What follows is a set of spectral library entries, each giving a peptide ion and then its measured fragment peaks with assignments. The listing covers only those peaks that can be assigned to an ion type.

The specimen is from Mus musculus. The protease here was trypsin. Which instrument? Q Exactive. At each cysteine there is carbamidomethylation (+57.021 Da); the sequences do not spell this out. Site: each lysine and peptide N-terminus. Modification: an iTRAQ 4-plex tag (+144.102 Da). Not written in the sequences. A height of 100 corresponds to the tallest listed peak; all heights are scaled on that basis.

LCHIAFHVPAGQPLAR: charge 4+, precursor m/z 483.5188
101.071 Th, 7 Imm-Q
110.071 Th, 96 Imm-H
120.081 Th, 17 Imm-F
141.102 Th, 19 internal PA-CO
145.108 Th, 7 intact tag
158.092 Th, 7 y1-NH3
169.097 Th, 21 internal PA
175.119 Th, 35 y1
183.149 Th, 14 internal PL-CO
211.144 Th, 9 internal PL
226.119 Th, 12 internal QP
228.650 Th, 15 y4++
229.130 Th, 8 y2-NH3
246.156 Th, 15 y2
257.139 Th, 18 internal FH-CO
258.193 Th, 5 b1
278.145 Th, 7 b3++
282.181 Th, 6 internal PLA
285.134 Th, 5 internal FH
334.687 Th, 12 b4++
342.214 Th, 4 y3-NH3
354.177 Th, 9 internal PAGQ
356.172 Th, 10 internal AFH
359.240 Th, 22 y3
370.206 Th, 29 b5++
405.235 Th, 5 y8++
418.224 Th, 10 b2
439.265 Th, 16 y4-NH3
443.740 Th, 8 b6++
456.293 Th, 100 y4
512.269 Th, 39 b7++
527.289 Th, 16 a3
555.283 Th, 48 b3
561.803 Th, 8 b8++
567.325 Th, 7 y5-NH3
624.346 Th, 12 y6-NH3
640.373 Th, 7 a4
641.373 Th, 25 y6
668.368 Th, 28 b4
695.383 Th, 11 y7-NH3
712.411 Th, 26 y7
739.405 Th, 55 b5
792.438 Th, 8 y8-NH3
809.464 Th, 29 y8
858.479 Th, 12 a6
886.473 Th, 44 b6
1023.530 Th, 5 b7
Est. probability: 0.99

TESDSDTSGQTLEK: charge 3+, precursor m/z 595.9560
101.071 Th, 7 Imm-Q
145.061 Th, 10 internal SG
145.108 Th, 13 intact tag
171.076 Th, 11 internal TS-H2O
186.087 Th, 11 internal GQ
187.144 Th, 18 internal TL-CO
189.087 Th, 5 internal TS
203.066 Th, 5 internal SD
215.139 Th, 7 internal TL
218.161 Th, 7 a1
246.157 Th, 13 b1
269.124 Th, 6 internal GQT-H2O
273.119 Th, 5 internal SGQ
287.135 Th, 4 internal GQT
291.215 Th, 95 y1
372.722 Th, 7 y5-H2O++
375.199 Th, 20 b2
402.247 Th, 48 y2-H2O
420.257 Th, 100 y2
444.221 Th, 9 b3-H2O
462.231 Th, 15 b3
533.342 Th, 62 y3
559.249 Th, 9 b4-H2O
577.259 Th, 75 b4
616.379 Th, 6 y4-H2O
634.389 Th, 59 y4
646.281 Th, 21 b5-H2O
664.291 Th, 30 b5
745.423 Th, 10 y5-NH3
761.308 Th, 15 b6-H2O
762.447 Th, 5 y5
779.318 Th, 97 b6
801.464 Th, 6 y6-H2O
802.444 Th, 7 y6-NH3
819.470 Th, 11 y6
862.355 Th, 25 b7-H2O
880.366 Th, 16 b7
906.502 Th, 5 y7
949.386 Th, 8 b8-H2O
967.398 Th, 6 b8
1006.409 Th, 7 b9-H2O
1024.422 Th, 6 b9
Est. probability: 0.99

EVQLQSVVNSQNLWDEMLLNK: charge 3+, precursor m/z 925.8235
101.071 Th, 5 Imm-Q
145.109 Th, 16 intact tag
159.092 Th, 25 Imm-W
198.087 Th, 7 internal QS-H2O
200.139 Th, 7 internal VQ-CO
202.082 Th, 8 internal NS
214.119 Th, 7 internal VN
216.098 Th, 11 internal QS
228.134 Th, 9 internal VQ
243.109 Th, 6 internal QN
245.077 Th, 9 internal DE
246.157 Th, 8 a1
274.152 Th, 22 b1
291.215 Th, 48 y1
301.150 Th, 5 internal VNS
302.114 Th, 6 internal WD
312.130 Th, 5 internal NSQ-H2O
330.141 Th, 11 internal NSQ
345.226 Th, 5 a2
373.220 Th, 25 b2
376.117 Th, 11 internal DEM
388.231 Th, 16 y2-NH3
405.258 Th, 68 y2
431.156 Th, 11 internal WDE
443.225 Th, 4 internal SQNL
444.183 Th, 5 internal NSQN
473.284 Th, 13 a3
489.201 Th, 5 internal DEML
501.279 Th, 100 b3
518.342 Th, 53 y3
586.368 Th, 10 a4
614.363 Th, 64 b4
714.427 Th, 7 a5
742.423 Th, 52 b5
762.468 Th, 17 y5
811.444 Th, 51 b6-H2O
829.455 Th, 36 b6
873.500 Th, 6 y6-H2O
891.510 Th, 14 y6
910.512 Th, 43 b7-H2O
928.524 Th, 14 b7
1006.538 Th, 22 y7
1027.592 Th, 18 b8
1192.616 Th, 15 y8
Est. probability: 0.99

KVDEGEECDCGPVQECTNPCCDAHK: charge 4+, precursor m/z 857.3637
110.071 Th, 17 Imm-H
127.086 Th, 17 internal GP-CO
133.043 Th, 60 Imm-C(cam)
155.081 Th, 20 internal GP
169.133 Th, 56 internal PV-CO
197.128 Th, 12 internal PV
230.095 Th, 12 internal PC-CO
258.092 Th, 11 internal PC
258.108 Th, 24 internal QE
276.064 Th, 11 internal CD
291.214 Th, 100 y1
316.204 Th, 73 b3++
325.187 Th, 24 internal PVQ
380.726 Th, 18 b4++
409.237 Th, 13 b5++
417.306 Th, 22 b1
428.274 Th, 83 y2
436.095 Th, 13 internal CDC
454.228 Th, 13 internal PVQE
467.702 Th, 23 y6++
473.758 Th, 51 b6++
499.311 Th, 58 y3
516.230 Th, 37 y7++
516.373 Th, 17 b2
533.149 Th, 18 internal PCCD
538.279 Th, 42 b7++
614.337 Th, 19 y4
618.294 Th, 16 b8++
631.402 Th, 80 b3
666.803 Th, 17 b9-H2O++
675.809 Th, 41 b9++
741.247 Th, 14 internal PCCDAH
760.445 Th, 28 b4
774.365 Th, 39 y5
784.334 Th, 30 b11++
817.470 Th, 12 b5
918.513 Th, 15 a6
934.398 Th, 25 y6
946.507 Th, 40 b6
1031.452 Th, 96 y7
1075.556 Th, 42 b7
1235.577 Th, 11 b8
1350.605 Th, 20 b9
Est. probability: 0.99

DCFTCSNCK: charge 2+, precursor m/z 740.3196
145.109 Th, 100 intact tag
260.136 Th, 19 b1
291.215 Th, 45 y1
392.171 Th, 13 a2
420.167 Th, 14 b2
451.245 Th, 20 y2
539.243 Th, 12 a3
565.287 Th, 6 y3
567.236 Th, 8 b3
650.270 Th, 6 b4-H2O
652.322 Th, 11 y4
812.353 Th, 11 y5
913.401 Th, 9 y6
Est. probability: 0.99

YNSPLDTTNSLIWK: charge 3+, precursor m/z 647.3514
136.076 Th, 24 Imm-Y
145.109 Th, 23 intact tag
159.092 Th, 17 Imm-W
185.092 Th, 5 internal SP
202.082 Th, 7 internal NS
216.098 Th, 4 internal TN
291.215 Th, 100 y1
308.173 Th, 8 b1
326.171 Th, 7 internal PLD
422.215 Th, 9 b2
460.267 Th, 11 y2-NH3
477.294 Th, 100 y2
481.254 Th, 6 a3
491.236 Th, 27 b3-H2O
509.248 Th, 36 b3
588.289 Th, 4 b4-H2O
590.379 Th, 42 y3
691.388 Th, 4 a5
703.463 Th, 10 y4
719.385 Th, 23 b5
790.494 Th, 8 y5
834.412 Th, 36 b6
904.536 Th, 5 y6
917.449 Th, 12 b7-H2O
935.460 Th, 7 b7
1018.499 Th, 5 b8-H2O
1219.575 Th, 5 b10-H2O
Est. probability: 0.99